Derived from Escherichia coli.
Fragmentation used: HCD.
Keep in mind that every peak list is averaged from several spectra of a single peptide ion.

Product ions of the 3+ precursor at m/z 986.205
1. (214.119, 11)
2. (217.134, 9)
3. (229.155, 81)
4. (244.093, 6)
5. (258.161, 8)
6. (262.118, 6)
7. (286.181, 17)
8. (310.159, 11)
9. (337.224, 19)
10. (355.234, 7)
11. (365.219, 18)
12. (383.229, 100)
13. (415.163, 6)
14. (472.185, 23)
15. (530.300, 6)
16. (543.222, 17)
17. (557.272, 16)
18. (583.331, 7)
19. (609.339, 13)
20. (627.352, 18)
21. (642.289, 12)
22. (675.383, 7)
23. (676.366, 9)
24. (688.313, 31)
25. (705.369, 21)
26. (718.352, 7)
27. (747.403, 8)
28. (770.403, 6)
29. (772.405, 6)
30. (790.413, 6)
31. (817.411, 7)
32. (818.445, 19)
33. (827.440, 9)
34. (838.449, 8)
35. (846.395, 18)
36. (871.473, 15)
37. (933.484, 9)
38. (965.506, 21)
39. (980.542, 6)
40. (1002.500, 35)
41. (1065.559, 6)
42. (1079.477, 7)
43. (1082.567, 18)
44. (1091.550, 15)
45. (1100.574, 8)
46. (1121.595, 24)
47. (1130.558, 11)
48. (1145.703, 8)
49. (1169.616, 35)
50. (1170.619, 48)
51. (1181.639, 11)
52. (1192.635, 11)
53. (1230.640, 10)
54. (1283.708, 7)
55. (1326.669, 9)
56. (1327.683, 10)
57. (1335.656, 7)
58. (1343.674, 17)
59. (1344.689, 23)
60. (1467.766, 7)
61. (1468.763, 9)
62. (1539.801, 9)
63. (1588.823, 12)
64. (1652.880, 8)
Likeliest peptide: IIQLVN[+0.9840]EQGTVLVQDLAGVFAASEATIR
Certainty: very likely
Lower-ranked matches: none
Modifications: deamidation on N6; Calculated mass: 2955.5917 Da; Explained intensity: 13%; Organism: Escherichia coli
Peak annotations: 337.224 -> b(3)-H2O, 355.234 -> b(3), 676.366 -> y(6), 747.403 -> y(7), 818.445 -> y(8), 965.506 -> y(9), 980.542 -> p-NH3+++, 1121.595 -> y(11), 1192.635 -> y(12)